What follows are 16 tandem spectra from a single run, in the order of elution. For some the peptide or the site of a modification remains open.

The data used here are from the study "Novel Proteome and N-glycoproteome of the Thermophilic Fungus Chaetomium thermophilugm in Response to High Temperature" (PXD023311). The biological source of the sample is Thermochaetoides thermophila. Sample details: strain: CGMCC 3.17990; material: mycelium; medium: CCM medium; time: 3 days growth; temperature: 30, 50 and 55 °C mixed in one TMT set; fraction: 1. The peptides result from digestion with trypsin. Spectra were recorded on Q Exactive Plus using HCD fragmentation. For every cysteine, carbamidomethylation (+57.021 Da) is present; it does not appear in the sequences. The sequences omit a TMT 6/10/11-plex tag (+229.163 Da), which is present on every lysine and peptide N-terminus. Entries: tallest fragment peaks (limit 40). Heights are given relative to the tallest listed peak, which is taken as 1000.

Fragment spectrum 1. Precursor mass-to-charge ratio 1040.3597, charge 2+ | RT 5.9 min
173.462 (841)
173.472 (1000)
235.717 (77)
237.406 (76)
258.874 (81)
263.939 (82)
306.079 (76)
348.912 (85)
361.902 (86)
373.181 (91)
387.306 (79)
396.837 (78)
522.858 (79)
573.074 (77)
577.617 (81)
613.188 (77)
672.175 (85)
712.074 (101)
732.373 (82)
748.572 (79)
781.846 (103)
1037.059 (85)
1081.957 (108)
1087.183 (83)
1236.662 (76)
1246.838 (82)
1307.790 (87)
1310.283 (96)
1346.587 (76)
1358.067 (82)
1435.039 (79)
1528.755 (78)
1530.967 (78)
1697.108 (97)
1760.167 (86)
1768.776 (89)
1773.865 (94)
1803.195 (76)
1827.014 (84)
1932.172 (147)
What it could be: no peptide assigned

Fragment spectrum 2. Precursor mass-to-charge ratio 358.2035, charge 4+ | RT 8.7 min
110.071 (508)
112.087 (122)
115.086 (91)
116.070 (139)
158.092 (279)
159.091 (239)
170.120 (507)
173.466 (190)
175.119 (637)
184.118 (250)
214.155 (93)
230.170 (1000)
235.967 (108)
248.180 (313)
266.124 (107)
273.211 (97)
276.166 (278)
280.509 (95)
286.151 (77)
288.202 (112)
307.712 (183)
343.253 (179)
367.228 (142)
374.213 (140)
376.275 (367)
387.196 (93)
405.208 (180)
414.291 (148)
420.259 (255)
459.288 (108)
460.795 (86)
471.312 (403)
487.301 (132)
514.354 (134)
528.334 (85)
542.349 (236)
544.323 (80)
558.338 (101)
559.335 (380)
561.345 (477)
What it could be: {"HKDWETR": 0.70, "another sequence or form": 0.30}
Annotation:
175.119	y1
276.166	y2
405.208	y3
367.228	b1
184.118	b1^2+
420.259	b3^2+
280.509	b3^3+
158.092	y1-NH3
387.196	y3-H2O
110.071	H immonium
112.087	R-NH3 immonium
159.091	W immonium
230.170	cleaved tag

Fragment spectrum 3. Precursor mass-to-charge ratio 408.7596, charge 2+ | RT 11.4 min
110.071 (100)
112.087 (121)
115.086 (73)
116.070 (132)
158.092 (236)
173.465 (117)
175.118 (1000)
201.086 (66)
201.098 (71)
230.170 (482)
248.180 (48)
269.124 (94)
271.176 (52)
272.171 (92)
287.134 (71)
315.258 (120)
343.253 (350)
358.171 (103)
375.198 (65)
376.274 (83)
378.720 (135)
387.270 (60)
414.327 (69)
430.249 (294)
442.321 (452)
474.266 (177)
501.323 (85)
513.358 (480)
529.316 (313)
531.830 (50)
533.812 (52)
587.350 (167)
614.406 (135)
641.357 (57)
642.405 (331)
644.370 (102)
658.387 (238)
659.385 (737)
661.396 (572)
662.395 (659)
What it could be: no reliable match

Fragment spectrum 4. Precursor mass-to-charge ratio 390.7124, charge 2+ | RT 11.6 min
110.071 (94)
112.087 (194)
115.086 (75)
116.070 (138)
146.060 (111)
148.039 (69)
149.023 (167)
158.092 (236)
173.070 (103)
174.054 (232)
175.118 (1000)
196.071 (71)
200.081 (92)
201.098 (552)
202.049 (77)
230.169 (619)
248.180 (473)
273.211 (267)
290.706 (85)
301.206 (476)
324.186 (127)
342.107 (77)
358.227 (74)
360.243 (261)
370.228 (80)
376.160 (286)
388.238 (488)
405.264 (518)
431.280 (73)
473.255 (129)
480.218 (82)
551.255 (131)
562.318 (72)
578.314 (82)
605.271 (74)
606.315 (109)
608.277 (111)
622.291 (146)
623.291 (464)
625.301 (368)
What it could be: unassigned

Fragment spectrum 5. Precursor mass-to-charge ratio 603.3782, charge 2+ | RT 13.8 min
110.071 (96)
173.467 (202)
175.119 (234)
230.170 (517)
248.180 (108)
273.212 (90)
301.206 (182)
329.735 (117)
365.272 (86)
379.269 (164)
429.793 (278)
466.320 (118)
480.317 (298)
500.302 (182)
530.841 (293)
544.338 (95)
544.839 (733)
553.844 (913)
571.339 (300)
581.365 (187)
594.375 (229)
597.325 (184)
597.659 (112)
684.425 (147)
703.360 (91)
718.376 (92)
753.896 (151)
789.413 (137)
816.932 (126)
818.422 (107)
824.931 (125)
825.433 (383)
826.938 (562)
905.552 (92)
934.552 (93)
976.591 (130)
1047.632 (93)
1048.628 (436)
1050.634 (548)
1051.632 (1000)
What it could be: {"AKVTTEV": 0.50, "another sequence or form": 0.50}
Annotation:
905.552	y6
301.206	b1
429.793	b4^2+
480.317	b5^2+
544.839	b6^2+
273.212	a1
594.375	precursor-H2O^2+
230.170	cleaved tag

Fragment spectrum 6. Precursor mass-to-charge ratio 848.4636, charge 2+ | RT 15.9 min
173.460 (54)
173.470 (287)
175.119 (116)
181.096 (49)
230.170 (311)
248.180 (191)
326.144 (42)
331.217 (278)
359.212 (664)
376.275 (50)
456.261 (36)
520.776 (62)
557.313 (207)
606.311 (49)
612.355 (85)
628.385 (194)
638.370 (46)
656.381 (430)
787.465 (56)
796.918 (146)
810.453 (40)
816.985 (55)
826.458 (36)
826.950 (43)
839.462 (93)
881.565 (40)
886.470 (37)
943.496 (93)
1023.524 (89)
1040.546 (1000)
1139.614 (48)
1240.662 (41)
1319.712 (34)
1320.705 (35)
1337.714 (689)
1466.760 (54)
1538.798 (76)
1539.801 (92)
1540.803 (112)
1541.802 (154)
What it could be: {"EPTVPGPAGTSIGQR": 0.99}
Annotation:
175.119	y1
886.470	y9
943.496	y10
1040.546	y11
520.776	y11^2+
1139.614	y12
1240.662	y13
1337.714	y14
359.212	b1
456.261	b2
557.313	b3
656.381	b4
810.453	b6
1023.524	y11-NH3
1319.712	y14-H2O
638.370	b4-H2O
331.217	a1
628.385	a4
839.462	precursor-H2O^2+
230.170	cleaved tag
1320.705	y14-H2O isotope

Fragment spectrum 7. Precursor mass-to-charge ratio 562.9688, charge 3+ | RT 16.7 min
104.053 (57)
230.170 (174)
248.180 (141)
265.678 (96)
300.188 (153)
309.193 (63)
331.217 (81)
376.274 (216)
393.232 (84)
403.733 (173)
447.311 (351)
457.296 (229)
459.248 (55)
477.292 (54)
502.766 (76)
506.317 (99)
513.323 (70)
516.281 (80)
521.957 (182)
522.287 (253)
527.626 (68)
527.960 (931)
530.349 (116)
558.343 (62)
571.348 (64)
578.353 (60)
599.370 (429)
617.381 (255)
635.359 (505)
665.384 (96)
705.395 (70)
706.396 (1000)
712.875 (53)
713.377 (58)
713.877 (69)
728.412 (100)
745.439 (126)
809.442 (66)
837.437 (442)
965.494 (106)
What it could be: unidentified

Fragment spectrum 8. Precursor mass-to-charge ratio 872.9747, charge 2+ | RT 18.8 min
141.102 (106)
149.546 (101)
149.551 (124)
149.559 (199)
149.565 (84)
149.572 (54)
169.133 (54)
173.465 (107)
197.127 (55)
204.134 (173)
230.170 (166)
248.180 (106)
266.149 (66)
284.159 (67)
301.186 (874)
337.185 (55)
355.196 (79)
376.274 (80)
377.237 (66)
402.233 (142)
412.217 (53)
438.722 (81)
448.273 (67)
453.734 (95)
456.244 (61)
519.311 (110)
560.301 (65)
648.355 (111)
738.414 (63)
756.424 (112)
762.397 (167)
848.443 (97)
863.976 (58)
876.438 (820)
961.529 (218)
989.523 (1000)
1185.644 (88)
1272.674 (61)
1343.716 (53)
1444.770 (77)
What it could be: none found

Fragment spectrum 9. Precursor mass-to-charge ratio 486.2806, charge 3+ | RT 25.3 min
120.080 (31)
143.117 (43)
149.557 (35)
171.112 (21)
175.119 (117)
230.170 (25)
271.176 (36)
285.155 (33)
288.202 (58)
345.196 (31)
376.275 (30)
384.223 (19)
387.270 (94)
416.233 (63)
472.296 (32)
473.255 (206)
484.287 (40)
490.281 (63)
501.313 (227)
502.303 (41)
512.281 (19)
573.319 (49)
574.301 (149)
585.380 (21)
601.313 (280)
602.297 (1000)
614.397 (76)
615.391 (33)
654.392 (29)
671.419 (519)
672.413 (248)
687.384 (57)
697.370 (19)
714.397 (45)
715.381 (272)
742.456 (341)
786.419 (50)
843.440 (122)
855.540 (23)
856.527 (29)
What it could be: unassigned

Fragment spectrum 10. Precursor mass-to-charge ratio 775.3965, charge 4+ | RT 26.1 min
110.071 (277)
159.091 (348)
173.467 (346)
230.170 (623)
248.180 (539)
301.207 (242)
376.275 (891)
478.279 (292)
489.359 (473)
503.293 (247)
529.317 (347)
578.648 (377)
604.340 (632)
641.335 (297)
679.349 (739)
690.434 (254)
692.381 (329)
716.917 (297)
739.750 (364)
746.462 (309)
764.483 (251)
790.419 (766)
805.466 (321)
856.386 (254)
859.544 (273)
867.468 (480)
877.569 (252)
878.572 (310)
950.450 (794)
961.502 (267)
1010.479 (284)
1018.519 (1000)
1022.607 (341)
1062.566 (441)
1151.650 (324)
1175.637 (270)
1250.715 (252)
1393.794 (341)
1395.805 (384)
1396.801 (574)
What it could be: {"EKKDEDWDMGNICWTLTNR": 0.90}
Annotation:
503.293	y4
604.340	y5
790.419	y6
950.450	y7
716.917	b6^2+
478.279	b6^3+
867.468	b8^2+
578.648	b8^3+
961.502	b10^2+
641.335	b10^3+
1018.519	b11^2+
679.349	b11^3+
159.091	W immonium
230.170	cleaved tag

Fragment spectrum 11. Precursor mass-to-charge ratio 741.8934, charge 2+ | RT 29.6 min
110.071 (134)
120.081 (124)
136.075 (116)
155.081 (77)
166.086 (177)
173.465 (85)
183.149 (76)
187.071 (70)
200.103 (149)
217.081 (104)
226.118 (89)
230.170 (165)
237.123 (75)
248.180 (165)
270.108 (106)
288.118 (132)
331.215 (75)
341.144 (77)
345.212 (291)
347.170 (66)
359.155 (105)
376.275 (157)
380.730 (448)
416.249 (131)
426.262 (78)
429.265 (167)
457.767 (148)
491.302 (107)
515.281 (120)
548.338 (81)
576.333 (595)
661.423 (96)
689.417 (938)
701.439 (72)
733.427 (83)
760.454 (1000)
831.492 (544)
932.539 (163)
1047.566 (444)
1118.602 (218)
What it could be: no reliable match

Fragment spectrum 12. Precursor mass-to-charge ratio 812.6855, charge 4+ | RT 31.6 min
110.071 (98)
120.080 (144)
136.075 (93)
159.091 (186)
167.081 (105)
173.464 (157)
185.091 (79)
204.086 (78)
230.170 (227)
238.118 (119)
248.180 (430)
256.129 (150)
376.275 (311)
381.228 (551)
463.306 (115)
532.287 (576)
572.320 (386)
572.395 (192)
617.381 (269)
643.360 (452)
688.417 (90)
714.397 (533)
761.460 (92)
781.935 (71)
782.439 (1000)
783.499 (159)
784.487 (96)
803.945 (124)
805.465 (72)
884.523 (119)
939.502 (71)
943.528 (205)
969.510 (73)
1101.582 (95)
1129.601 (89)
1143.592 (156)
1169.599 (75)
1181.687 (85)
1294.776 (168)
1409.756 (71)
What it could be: no peptide assigned

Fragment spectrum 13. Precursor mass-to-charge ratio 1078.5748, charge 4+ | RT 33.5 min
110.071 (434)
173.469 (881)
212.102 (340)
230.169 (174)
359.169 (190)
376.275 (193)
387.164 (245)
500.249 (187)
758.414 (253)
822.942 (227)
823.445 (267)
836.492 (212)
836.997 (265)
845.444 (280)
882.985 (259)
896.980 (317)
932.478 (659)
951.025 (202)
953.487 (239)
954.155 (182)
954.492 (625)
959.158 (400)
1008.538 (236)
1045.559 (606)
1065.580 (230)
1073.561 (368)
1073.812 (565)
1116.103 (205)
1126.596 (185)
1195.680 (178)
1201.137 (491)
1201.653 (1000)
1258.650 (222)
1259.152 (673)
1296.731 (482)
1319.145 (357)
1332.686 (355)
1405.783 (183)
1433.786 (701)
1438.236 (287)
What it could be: not identified

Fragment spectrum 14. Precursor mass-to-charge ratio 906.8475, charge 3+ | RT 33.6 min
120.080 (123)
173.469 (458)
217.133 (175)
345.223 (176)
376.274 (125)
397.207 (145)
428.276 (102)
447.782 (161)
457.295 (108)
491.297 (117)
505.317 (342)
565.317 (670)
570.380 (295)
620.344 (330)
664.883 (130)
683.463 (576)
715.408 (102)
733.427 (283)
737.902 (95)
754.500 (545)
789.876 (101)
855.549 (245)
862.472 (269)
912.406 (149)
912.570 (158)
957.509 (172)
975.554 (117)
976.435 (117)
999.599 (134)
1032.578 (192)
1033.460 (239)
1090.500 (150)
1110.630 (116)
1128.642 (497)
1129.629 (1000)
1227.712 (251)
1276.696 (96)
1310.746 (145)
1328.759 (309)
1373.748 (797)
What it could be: no reliable match

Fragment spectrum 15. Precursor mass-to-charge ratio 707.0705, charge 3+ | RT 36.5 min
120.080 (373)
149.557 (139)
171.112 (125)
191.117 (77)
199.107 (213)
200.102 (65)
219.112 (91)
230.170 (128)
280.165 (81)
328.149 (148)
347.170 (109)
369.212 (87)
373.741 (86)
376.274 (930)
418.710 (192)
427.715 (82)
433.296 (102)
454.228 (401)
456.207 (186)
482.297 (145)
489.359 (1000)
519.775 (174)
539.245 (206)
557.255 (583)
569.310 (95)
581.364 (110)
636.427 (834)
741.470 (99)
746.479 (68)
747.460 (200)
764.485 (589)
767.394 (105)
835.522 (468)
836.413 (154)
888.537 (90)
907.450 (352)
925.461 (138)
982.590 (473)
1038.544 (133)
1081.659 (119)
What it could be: not identified

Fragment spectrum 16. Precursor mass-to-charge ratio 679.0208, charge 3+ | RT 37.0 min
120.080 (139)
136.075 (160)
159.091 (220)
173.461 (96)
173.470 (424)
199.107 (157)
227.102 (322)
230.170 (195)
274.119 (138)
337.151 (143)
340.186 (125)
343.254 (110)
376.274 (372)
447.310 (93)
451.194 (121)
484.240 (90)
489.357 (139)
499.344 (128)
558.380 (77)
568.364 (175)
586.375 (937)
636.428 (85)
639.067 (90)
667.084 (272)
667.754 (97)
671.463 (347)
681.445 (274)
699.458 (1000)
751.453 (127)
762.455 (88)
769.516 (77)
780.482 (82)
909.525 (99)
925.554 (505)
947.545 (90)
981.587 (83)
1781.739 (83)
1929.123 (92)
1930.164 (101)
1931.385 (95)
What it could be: no confident match